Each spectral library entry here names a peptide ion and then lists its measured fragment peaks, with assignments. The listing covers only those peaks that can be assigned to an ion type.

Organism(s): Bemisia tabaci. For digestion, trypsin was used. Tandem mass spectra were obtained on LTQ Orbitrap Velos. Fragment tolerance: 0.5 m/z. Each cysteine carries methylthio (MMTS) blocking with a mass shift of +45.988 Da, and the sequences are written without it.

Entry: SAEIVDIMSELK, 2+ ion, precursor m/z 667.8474
288.29 17 b3
373.42 9 a4
389.48 9 y3
401.40 28 b4
402.36 2 b4 13C
476.35 49 y4
477.33 4 y4 13C
482.32 5 b5-H2O
500.29 28 b5
588.69 18 y10++
607.32 39 y5
608.41 5 y5 13C
615.47 22 b6 or y11-H2O++
658.96 15 prec-H2O++
710.33 6 b7-H2O
720.45 13 y6
728.42 22 b7
729.45 2 b7 13C
835.41 100 y7
836.36 15 y7 13C
841.51 7 b8-H2O
859.37 46 b8
860.37 9 b8 13C
916.45 3 y8-H2O
928.37 4 b9-H2O
934.43 97 y8
935.49 15 y8 13C
946.33 12 b9
947.40 4 b9 13C
1047.44 27 y9
1048.36 5 y9 13C
1075.37 5 b10
1176.55 5 y10
1188.44 23 b11
1189.46 9 b11 13C
Certainty: 0.99